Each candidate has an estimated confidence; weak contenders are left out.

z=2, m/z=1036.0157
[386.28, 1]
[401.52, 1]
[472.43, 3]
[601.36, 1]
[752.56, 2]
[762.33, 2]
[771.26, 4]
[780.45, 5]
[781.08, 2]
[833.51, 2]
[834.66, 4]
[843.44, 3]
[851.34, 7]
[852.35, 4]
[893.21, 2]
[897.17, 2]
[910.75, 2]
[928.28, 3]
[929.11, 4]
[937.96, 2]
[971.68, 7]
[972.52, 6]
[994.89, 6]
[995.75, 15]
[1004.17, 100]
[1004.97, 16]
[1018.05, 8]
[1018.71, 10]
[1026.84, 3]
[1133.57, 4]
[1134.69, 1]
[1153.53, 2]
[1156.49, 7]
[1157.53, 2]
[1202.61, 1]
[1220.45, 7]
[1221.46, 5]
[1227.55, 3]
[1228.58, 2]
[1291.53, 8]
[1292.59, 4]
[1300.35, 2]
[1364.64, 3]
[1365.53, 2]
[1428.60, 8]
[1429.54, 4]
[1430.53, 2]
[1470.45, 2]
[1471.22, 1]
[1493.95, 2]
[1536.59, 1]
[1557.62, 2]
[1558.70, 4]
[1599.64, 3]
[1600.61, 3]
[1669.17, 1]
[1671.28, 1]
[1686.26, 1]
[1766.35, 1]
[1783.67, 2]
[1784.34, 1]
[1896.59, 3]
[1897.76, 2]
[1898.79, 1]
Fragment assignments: 472.43 y4+; 771.26 y7+ +GLE; 1133.57 y10+ +TNM(ox); 1220.45 y11+ +S; 1291.53 y12+ +A; 1428.60 y13+ +H; 1557.62 y14+ +E; 843.44 y15++ +Q; 928.28 y17++ +AV; 780.45 b7+; 851.34 b8+ +A; 1300.35 b12+; 1470.45 b14+ +GL; 1599.64 b15+ +E; 1783.67 b17+ +AI; 762.33 b7-H2O+; 1026.84 precursor-H2O++; 852.35 b8+ 13C; 1134.69 y10+ 13C; 1221.46 y11+ 13C; 1292.59 y12+ 13C; 1429.54 y13+ 13C; 1600.61 b15+ 13C
Candidates:
1. SQAVQEHASTNM(ox)GLEAIIR [near certain, 99%]
PTMs: oxidation on M12
Elemental formula: C85H143N27O31S
Matched intensity: 27%
Taxon: Homo sapiens
Observed mass: 2070.017 Da
Order taken from the database: S1-Q2, A3-V4, T10-M12, G13-L14, A16-I17, I18-R19

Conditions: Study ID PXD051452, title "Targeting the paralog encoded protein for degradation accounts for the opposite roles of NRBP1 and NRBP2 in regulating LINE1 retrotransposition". The sample originates from Homo sapiens. Recorded for this sample: strain: MCF-7; material: cells; extract: immunoprecipitate, in-gel trypsin digest. Digestion was done with trypsin. Low-resolution MS/MS; allow 0.5 m/z on fragment masses.